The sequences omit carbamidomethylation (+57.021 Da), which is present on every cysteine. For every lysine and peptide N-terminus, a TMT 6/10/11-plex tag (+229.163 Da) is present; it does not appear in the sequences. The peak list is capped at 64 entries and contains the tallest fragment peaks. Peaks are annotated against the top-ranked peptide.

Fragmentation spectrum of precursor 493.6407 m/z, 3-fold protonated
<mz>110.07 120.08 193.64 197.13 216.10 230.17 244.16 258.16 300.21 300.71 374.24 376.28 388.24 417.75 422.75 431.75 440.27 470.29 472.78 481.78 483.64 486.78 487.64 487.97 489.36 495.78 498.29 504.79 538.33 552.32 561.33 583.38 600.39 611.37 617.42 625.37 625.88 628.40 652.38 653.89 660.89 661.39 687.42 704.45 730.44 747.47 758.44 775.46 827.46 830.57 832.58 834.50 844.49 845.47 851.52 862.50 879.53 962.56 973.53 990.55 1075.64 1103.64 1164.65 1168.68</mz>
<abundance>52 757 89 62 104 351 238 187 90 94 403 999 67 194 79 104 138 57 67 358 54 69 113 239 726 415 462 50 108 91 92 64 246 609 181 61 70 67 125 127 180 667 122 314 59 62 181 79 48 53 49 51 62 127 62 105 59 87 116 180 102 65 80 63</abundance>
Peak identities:
y1: 376.28
y2: 489.36
y3: 617.42
y4: 704.45
y5: 851.52
b1^2+: 193.64
b2^2+: 258.16
b3: 628.40
b4: 775.46
b4^2+: 388.24
b5: 862.50
b5^2+: 431.75
b6: 990.55
b6^2+: 495.78
b7: 1103.64
b7^2+: 552.32
y3-17: 600.39
y4-17: 687.42
y7-18: 1075.64
b2-17: 498.29
b3-17: 611.37
b4-17: 758.44
b5-18: 844.49
b5-17: 845.47
b5-18^2+: 422.75
b6-17: 973.53
b6-18^2+: 486.78
a4: 747.47
a5: 834.50
a6: 962.56
precursor-18^3+: 487.64
precursor-17^3+: 487.97
int. SQ: 216.10
immonium F: 120.08
cleaved tag: 230.17
Proposed peptides: {"RELFSQIK": 0.99}
Elemental formula: C62[13C]8H117N15[15N]2O17
Theoretical neutral mass: 1477.9022 Da
Mass error: -1.3 ppm
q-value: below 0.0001
Protein match: Thiol S-methyltransferase TMT1B (Tmt1b, Q9DD20)
Taxon: Mus musculus
Residues whose order the peaks leave open: none

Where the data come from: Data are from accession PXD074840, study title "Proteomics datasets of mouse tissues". In terms of species, the sample is from Mus musculus. Experimental condition: strain: C57BL/6N; sex: male and female mixed in TMT set. Proteins were subjected to digestion with trypsin. Setup: Orbitrap Exploris 240, HCD.